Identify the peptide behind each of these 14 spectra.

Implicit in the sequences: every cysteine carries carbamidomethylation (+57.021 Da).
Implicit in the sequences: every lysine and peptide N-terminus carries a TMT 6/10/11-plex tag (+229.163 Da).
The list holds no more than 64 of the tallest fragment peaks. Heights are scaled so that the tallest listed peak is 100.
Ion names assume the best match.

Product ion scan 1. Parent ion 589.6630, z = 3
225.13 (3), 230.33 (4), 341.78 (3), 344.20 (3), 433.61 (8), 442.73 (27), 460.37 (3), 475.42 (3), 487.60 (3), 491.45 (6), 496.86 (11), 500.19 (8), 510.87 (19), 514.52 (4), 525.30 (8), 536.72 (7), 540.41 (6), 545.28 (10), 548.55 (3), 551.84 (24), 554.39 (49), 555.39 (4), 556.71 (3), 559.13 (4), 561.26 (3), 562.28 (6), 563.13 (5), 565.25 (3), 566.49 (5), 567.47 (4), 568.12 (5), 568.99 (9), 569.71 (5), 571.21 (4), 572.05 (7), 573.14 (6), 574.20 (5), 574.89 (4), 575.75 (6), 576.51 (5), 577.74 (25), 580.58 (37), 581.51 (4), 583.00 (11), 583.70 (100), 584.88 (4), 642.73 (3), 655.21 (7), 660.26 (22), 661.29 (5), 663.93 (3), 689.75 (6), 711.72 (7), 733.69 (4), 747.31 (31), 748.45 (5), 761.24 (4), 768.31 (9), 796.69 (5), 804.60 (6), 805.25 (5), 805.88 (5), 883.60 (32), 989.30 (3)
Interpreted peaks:
* 660.26 = y6
* 747.31 = y7
* 442.73 = y8(2+)
* 500.19 = y9(2+)
* 556.71 = y10(2+)
* 344.20 = b1
* 655.21 = b4
* 768.31 = b5
* 883.60 = b6
* 510.87 = b7(2+)
* 554.39 = b8(2+)
* 433.61 = y8-18(2+)
* 545.28 = b8-18(2+)
* 580.58 = b9-18(2+)
* 583.70 = p-18(3+)
* 661.29 = y6+i
* 748.45 = y7+i
Peptide matches:
1. NTPLLDHSAPFVAR, probability 99%
Modified residues: only the fixed ones

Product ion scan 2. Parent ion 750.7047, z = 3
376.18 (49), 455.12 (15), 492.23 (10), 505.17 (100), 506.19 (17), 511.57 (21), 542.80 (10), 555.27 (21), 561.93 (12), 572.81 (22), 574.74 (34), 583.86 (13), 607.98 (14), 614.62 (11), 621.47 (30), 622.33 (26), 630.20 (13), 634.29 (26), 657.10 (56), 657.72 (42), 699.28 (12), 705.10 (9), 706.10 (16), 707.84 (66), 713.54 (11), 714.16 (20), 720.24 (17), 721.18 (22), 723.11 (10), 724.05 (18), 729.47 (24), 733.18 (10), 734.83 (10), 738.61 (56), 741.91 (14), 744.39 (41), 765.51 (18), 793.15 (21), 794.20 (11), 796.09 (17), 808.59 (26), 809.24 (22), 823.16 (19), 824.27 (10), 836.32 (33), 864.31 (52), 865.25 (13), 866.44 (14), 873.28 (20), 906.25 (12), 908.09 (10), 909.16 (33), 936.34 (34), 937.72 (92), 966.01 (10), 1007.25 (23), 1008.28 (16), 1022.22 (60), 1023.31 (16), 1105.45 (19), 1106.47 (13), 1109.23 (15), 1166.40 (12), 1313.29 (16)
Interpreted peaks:
* 376.18 = y1
* 634.29 = y3
* 721.18 = y4
* 836.32 = y5
* 542.80 = y7(2+)
* 614.62 = y9(2+)
* 796.09 = b4
* 909.16 = b5
* 1022.22 = b6
* 555.27 = b7(2+)
* 1166.40 = b8
* 583.86 = b8(2+)
* 657.10 = b9(2+)
* 707.84 = b10(2+)
* 765.51 = b11(2+)
* 809.24 = b12(2+)
* 574.74 = b8-18(2+)
* 505.17 = y2 or b2
* 864.31 = b13-18(2+) or y13-18(2+)
* 873.28 = b13(2+) or y13(2+)
* 937.72 = b14(2+) or y6
* 1023.31 = b6+i
Peptide matches:
1. DCYQIISGFTDSEEK, probability 99%
Modified residues: only the fixed ones

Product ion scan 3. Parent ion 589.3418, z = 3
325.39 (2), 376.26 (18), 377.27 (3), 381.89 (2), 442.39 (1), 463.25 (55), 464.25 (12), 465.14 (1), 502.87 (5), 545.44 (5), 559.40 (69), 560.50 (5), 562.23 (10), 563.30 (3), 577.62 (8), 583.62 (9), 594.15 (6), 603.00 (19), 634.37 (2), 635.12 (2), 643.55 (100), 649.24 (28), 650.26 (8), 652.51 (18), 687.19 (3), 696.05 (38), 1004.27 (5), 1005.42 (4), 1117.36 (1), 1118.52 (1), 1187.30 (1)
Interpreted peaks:
* 376.26 = y1
* 463.25 = y2
* 562.23 = y3
* 649.24 = y4
* 1004.27 = b7
* 502.87 = b7(2+)
* 559.40 = b8(2+)
* 603.00 = b9(2+)
* 652.51 = b10(2+)
* 696.05 = b11(2+)
* 643.55 = b10-18(2+)
* 583.62 = p-18(3+)
* 377.27 = y1+i
* 464.25 = y2+i
* 563.30 = y3+i
* 650.26 = y4+i
* 1005.42 = b7+i
Peptide matches:
1. IVFEDGNISVSK, probability 99%
Modified residues: only the fixed ones

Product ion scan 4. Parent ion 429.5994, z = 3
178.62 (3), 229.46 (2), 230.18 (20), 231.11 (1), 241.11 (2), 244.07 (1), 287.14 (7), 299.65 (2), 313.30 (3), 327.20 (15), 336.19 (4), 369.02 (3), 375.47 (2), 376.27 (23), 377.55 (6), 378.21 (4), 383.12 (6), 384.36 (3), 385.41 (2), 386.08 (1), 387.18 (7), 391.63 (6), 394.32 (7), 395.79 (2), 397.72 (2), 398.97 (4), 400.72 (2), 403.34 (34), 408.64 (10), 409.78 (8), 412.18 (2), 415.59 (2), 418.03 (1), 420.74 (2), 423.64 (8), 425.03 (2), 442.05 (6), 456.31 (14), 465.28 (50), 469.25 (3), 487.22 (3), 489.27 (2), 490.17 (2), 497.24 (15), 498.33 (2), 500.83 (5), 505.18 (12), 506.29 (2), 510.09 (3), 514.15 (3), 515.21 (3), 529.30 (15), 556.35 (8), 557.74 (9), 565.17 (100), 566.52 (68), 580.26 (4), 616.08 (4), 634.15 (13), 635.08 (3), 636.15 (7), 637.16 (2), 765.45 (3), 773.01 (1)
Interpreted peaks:
* 376.27 = y1
* 505.18 = y2
* 634.15 = y3
* 500.83 = y6(2+)
* 287.14 = b1
* 497.24 = b3
* 327.20 = b4(2+)
* 391.63 = b5(2+)
* 456.31 = b6(2+)
* 487.22 = y2-18
* 469.25 = a3
* 423.64 = p-18(3+)
* 498.33 = b3+i
* 506.29 = y2+i
* 635.08 = y3+i
Peptide matches:
1. GPLREEK, probability 99%
Modified residues: only the fixed ones

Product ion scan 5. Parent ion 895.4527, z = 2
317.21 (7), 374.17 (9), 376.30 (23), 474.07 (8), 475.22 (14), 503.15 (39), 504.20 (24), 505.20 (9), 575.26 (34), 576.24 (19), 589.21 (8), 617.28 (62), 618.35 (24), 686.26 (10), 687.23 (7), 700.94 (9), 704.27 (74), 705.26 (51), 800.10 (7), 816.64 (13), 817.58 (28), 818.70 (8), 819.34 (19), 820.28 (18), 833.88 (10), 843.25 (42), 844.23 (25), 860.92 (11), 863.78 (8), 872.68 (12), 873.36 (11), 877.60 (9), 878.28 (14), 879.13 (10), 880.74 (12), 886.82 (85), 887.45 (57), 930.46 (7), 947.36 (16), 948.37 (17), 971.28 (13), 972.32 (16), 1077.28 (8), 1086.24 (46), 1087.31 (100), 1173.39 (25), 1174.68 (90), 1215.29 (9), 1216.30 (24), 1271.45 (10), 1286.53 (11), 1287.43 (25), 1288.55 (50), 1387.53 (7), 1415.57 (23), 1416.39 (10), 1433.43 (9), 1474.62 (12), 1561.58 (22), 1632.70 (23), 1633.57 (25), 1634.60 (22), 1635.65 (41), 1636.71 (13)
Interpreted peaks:
* 376.30 = y1
* 575.26 = y3
* 704.27 = y4
* 819.34 = y5
* 947.36 = y6
* 474.07 = y6(2+)
* 1173.39 = y8
* 1287.43 = y9
* 317.21 = b1
* 374.17 = b2
* 503.15 = b3
* 617.28 = b4
* 843.25 = b6
* 971.28 = b7
* 1086.24 = b8
* 1215.29 = b9
* 1286.53 = b10
* 930.46 = y6-17
* 475.22 = a3
* 589.21 = a4
* 686.26 = a5 or y4-18
* 618.35 = b4+i
* 844.23 = b6+i
Peptide matches:
1. SGENPEQDEAQK, probability 99%
Modified residues: only the fixed ones

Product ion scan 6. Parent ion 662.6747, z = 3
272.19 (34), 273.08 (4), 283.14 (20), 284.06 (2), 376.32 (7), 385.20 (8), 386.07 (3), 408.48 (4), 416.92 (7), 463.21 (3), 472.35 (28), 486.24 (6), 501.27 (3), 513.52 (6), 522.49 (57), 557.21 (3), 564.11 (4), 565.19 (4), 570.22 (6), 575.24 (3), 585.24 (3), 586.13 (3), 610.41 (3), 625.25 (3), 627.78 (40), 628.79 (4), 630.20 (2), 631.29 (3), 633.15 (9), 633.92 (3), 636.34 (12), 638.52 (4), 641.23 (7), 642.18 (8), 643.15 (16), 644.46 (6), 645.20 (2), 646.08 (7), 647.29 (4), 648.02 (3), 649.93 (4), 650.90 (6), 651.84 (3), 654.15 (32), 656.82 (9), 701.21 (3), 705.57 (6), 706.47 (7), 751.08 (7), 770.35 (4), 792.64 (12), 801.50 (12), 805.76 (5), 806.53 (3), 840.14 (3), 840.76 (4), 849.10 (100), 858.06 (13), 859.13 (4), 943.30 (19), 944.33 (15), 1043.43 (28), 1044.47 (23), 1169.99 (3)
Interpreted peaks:
* 272.19 = y2
* 385.20 = y3
* 486.24 = y4
* 585.24 = y5
* 1043.43 = y9
* 522.49 = y9(2+)
* 501.27 = b3
* 943.30 = b7
* 472.35 = b7(2+)
* 801.50 = b13(2+)
* 858.06 = b14(2+)
* 643.15 = b4-18
* 792.64 = b13-18(2+)
* 849.10 = b14-18(2+)
* 656.82 = p-18(3+)
* 386.07 = y3+i
* 1044.47 = y9+i
Peptide matches:
1. ALSCPGQPSNCVTIPR, probability 99%
Modified residues: only the fixed ones

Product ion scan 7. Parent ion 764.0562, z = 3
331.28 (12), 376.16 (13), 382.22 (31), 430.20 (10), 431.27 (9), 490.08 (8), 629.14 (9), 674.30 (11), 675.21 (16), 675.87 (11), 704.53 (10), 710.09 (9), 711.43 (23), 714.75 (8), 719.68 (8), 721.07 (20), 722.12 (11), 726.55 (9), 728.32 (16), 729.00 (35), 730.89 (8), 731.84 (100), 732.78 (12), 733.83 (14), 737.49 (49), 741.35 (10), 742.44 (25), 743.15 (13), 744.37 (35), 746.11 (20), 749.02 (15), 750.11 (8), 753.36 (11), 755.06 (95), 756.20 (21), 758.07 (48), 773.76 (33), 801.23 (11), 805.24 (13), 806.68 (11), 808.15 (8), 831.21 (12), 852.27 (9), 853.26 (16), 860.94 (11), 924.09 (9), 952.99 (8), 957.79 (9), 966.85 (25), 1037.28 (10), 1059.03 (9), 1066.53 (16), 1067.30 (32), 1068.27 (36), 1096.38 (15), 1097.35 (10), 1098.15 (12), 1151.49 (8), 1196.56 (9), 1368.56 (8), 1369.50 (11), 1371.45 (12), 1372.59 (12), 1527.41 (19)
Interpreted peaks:
* 376.16 = y1
* 382.22 = y4(2+)
* 773.76 = y11(2+)
* 952.99 = y14(2+)
* 744.37 = b5
* 758.07 = p-18(3+)
Peptide matches:
1. GVNEDTYSGFLDCARK, probability 90%
Modified residues: only the fixed ones

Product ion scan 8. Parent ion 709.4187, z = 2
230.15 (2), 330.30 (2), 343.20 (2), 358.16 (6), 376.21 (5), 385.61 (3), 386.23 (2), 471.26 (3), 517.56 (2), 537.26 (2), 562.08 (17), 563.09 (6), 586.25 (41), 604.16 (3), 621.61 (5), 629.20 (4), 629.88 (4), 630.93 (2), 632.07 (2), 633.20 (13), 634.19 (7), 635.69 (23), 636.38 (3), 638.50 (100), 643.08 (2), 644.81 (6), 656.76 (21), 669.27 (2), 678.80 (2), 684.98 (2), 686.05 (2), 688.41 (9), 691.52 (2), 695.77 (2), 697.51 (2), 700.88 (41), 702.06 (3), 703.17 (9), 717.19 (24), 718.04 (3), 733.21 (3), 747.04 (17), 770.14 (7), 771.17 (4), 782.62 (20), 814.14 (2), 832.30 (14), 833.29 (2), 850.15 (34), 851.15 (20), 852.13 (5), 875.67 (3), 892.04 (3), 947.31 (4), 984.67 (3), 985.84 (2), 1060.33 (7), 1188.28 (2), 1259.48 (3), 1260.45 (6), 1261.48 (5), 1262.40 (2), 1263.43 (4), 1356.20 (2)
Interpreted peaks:
* 376.21 = y1
* 604.16 = y3
* 703.17 = y4
* 832.30 = y5
* 1060.33 = y7
* 586.25 = b3
* 833.29 = y5+i
Peptide matches:
1. QDLEVEVK, probability 85%
Modified residues: only the fixed ones

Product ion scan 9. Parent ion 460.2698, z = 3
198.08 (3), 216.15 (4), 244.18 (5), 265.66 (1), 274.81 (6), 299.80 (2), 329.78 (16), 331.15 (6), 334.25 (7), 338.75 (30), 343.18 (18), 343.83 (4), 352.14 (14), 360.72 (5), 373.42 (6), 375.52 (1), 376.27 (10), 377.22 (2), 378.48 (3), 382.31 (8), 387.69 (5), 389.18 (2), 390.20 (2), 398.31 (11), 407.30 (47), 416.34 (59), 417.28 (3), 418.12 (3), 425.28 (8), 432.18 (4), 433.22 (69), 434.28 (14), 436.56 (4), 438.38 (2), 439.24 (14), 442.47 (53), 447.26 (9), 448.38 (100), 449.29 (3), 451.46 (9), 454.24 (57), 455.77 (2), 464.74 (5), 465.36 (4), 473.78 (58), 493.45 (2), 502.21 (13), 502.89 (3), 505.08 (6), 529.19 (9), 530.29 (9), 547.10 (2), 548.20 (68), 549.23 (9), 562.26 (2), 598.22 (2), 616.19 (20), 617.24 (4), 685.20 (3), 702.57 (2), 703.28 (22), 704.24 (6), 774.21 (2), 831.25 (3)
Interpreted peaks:
* 376.27 = y1
* 433.22 = y2
* 548.20 = y3
* 338.75 = y4(2+)
* 382.31 = y5(2+)
* 343.18 = b1
* 442.47 = b2
* 529.19 = b3
* 616.19 = b4
* 703.28 = b5
* 352.14 = b5(2+)
* 831.25 = b6
* 416.34 = b6(2+)
* 473.78 = b7(2+)
* 502.21 = b8(2+)
* 530.29 = y3-18
* 329.78 = y4-18(2+)
* 407.30 = b6-18(2+)
* 454.24 = p-18(3+)
* 377.22 = y1+i
* 434.28 = y2+i
* 549.23 = y3+i
* 617.24 = b4+i
* 704.24 = b5+i
Peptide matches:
1. IVSSSQDGK, probability 99%
Modified residues: only the fixed ones

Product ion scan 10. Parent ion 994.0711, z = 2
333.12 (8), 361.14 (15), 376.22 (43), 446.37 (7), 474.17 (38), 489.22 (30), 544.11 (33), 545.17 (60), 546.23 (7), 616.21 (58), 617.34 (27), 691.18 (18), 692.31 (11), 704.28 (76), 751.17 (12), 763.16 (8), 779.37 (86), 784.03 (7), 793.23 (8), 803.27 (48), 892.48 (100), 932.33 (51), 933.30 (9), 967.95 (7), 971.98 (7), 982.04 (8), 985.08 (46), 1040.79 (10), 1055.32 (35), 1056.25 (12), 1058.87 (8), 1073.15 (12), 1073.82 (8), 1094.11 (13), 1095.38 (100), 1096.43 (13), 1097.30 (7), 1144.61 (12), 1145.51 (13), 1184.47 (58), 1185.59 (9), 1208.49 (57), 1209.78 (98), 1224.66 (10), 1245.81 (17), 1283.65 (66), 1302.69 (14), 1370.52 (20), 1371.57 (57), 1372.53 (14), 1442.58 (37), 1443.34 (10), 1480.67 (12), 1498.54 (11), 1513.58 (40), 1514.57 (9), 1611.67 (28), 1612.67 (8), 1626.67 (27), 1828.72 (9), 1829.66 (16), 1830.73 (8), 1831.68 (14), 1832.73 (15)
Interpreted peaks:
* 376.22 = y1
* 489.22 = y2
* 704.28 = y4
* 803.27 = y5
* 932.33 = y6
* 1095.38 = y7
* 1208.49 = y8
* 1371.57 = y9
* 1442.58 = y10
* 1513.58 = y11
* 1626.67 = y12
* 361.14 = b1
* 474.17 = b2
* 545.17 = b3
* 616.21 = b4
* 779.37 = b5
* 892.48 = b6
* 1055.32 = b7
* 1184.47 = b8
* 1283.65 = b9
* 1370.52 = b10
* 1498.54 = b11
* 1611.67 = b12
* 1480.67 = b11-18
* 333.12 = a1
* 446.37 = a2
* 751.17 = a5
* 985.08 = p-18(2+)
* 546.23 = b3+i
* 933.30 = y6+i
* 1056.25 = b7+i
* 1096.43 = y7+i
* 1185.59 = b8+i
* 1372.53 = y9+i
* 1514.57 = y11+i
* 1612.67 = b12+i
Peptide matches:
1. MLAAYLYEVSQLK, probability 99%
Modified residues: only the fixed ones

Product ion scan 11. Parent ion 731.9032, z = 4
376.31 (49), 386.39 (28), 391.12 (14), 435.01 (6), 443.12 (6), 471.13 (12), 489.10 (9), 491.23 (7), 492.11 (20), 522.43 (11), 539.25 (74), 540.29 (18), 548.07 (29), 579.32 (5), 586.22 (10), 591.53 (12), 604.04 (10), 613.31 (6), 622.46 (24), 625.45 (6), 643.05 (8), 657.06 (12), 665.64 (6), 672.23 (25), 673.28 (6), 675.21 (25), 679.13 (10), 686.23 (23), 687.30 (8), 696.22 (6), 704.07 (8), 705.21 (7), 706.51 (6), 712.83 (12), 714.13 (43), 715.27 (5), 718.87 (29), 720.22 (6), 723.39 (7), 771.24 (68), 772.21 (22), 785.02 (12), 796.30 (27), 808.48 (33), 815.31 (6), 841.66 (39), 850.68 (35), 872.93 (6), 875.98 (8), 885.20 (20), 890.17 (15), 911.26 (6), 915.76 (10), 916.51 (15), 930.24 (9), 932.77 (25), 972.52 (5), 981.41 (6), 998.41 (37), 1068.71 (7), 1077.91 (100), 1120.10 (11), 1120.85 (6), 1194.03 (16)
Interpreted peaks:
* 376.31 = y1
* 539.25 = y2
* 686.23 = y3
* 815.31 = y4
* 930.24 = y5
* 522.43 = y6(2+)
* 622.46 = y8(2+)
* 915.76 = y13(2+)
* 972.52 = y14(2+)
* 1077.91 = y16(2+)
* 672.23 = b5
* 771.24 = b6
* 981.41 = b8
* 720.22 = b12(2+)
* 785.02 = b13(2+)
* 841.66 = b14(2+)
* 998.41 = b17(2+)
* 1120.10 = b19(2+)
* 1194.03 = b20(2+)
* 875.98 = b15-18(2+)
* 540.29 = y2+i
* 673.28 = b5+i
* 687.30 = y3+i
* 772.21 = b6+i
Peptide matches:
1. QGLSGVPILSEEELSLLDEFYK, probability 99%
Modified residues: only the fixed ones

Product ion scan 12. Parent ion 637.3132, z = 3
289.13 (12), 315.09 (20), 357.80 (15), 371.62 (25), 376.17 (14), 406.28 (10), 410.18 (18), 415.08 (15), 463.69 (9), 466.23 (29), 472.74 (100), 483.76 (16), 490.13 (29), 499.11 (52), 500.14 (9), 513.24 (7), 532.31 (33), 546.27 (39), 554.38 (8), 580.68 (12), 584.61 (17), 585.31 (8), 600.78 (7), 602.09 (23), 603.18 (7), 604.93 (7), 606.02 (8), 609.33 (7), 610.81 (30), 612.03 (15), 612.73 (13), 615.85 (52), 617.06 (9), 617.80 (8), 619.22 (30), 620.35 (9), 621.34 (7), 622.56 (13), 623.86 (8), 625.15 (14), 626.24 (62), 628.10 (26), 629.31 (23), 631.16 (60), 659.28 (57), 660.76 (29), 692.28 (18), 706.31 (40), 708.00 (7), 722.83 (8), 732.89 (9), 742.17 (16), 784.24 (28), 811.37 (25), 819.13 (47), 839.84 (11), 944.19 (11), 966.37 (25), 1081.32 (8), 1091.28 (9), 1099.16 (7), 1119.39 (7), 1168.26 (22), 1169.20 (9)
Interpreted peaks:
* 289.13 = y3
* 499.11 = y5
* 659.28 = y6
* 410.18 = y7(2+)
* 966.37 = y8
* 483.76 = y8(2+)
* 1081.32 = y9
* 584.61 = y10(2+)
* 722.83 = y12(2+)
* 466.23 = b2
* 315.09 = b3(2+)
* 371.62 = b4(2+)
* 472.74 = b6(2+)
* 546.27 = b7(2+)
* 626.24 = b8(2+)
* 706.31 = b9(2+)
* 839.84 = b12(2+)
* 532.31 = y9-18(2+)
* 811.37 = b11(2+) or b5-18
* 631.16 = p-18(3+)
* 500.14 = y5+i
Peptide matches:
1. VHYLSDFCCPLGGR, probability 99%
Modified residues: only the fixed ones

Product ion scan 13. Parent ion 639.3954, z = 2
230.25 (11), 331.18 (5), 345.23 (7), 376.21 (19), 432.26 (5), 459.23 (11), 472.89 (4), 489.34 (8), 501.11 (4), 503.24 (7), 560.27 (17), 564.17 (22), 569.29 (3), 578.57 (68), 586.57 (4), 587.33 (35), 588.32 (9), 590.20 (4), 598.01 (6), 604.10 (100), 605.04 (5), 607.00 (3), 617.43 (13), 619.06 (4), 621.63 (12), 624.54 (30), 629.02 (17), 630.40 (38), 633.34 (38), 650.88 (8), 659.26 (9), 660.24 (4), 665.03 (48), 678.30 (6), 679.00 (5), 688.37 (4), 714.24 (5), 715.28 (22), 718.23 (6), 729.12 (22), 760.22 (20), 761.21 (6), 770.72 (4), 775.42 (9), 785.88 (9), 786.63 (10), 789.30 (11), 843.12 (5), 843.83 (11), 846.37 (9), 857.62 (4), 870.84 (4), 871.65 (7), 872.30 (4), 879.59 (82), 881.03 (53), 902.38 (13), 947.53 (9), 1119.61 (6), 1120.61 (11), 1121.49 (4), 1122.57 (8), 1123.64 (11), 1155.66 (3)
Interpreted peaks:
* 376.21 = y1
* 489.34 = y2
* 560.27 = y3
* 688.37 = y4
* 775.42 = y5
* 846.37 = y6
* 947.53 = y7
* 331.18 = b1
* 432.26 = b2
* 503.24 = b3
* 590.20 = b4
* 718.23 = b5
* 789.30 = b6
* 902.38 = b7
* 630.40 = p-18(2+)
Peptide matches:
1. TTASQALK, probability 90%
Modified residues: only the fixed ones

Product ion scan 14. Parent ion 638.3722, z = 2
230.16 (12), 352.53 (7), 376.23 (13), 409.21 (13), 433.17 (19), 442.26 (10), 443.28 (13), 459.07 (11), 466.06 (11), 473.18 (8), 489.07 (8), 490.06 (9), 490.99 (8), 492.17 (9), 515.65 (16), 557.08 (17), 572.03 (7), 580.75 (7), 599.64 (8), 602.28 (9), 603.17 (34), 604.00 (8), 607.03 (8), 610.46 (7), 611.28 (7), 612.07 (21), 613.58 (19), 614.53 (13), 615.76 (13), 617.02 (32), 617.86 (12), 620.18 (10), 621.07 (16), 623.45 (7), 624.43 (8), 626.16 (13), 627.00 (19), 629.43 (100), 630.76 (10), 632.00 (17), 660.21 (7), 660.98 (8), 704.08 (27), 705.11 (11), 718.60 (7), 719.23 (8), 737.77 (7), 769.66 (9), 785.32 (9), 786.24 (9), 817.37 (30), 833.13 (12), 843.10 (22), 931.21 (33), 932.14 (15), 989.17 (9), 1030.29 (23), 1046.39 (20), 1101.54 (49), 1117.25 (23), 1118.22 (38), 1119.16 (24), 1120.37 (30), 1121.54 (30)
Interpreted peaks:
* 459.07 = y4
* 572.03 = y5
* 719.23 = y6
* 833.13 = y7
* 989.17 = y9
* 443.28 = b3
* 557.08 = b4
* 704.08 = b5
* 817.37 = b6
* 931.21 = b7
* 1030.29 = b8
* 1101.54 = b9
* 629.43 = p-18(2+)
* 705.11 = b5+i
Peptide matches:
1. GGVNFLNVAR, probability 99%
Modified residues: only the fixed ones

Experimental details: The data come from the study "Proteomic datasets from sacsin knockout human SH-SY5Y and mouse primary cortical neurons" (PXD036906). Sample from Mus musculus. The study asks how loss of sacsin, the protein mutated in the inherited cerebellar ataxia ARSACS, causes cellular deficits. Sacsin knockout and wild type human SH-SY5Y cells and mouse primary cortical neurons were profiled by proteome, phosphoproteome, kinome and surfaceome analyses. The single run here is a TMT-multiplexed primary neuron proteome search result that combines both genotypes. Lysates acetone precipitated, reduced, alkylated, trypsin digested, TMT labelled and mixed, high pH reversed-phase fractionated into 24 concatenated fractions; nanoLC C18 on Orbitrap Fusion Lumos in SPS-MS3 mode. Peptides were produced with trypsin as the protease. The fragments were produced by CID. Fragment m/z values are accurate only to about 0.5.